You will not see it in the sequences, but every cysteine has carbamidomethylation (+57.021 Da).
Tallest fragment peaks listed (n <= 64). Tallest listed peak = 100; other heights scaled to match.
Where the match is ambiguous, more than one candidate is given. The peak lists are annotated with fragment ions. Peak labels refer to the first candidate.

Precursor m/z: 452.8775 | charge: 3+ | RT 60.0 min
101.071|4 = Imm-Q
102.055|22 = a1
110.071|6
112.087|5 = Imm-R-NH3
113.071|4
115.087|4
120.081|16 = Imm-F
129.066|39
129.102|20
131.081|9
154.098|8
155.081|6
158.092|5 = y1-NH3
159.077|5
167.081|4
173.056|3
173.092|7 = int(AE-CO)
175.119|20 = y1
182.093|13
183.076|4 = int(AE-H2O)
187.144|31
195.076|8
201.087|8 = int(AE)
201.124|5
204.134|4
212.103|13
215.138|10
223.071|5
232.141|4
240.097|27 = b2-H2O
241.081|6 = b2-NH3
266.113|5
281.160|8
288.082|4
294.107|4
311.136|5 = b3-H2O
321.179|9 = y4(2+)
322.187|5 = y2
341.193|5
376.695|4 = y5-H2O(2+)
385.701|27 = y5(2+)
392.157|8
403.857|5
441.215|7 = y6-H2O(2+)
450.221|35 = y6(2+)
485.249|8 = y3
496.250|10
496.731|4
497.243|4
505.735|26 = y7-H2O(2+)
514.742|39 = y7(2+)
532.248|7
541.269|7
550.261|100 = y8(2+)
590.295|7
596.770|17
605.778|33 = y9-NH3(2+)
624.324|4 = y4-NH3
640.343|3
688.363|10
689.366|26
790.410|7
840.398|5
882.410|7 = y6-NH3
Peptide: EQAEEERYFR
ID confidence: very high, 99%
Mods: none | Mass error: +0.1 ppm | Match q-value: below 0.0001 | Taxon: Homo sapiens | Stretches of unproven order: E1-Q2

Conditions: Organisms in this study: Homo sapiens and Mus musculus. Protease used: trypsin. Recorded on Q Exactive.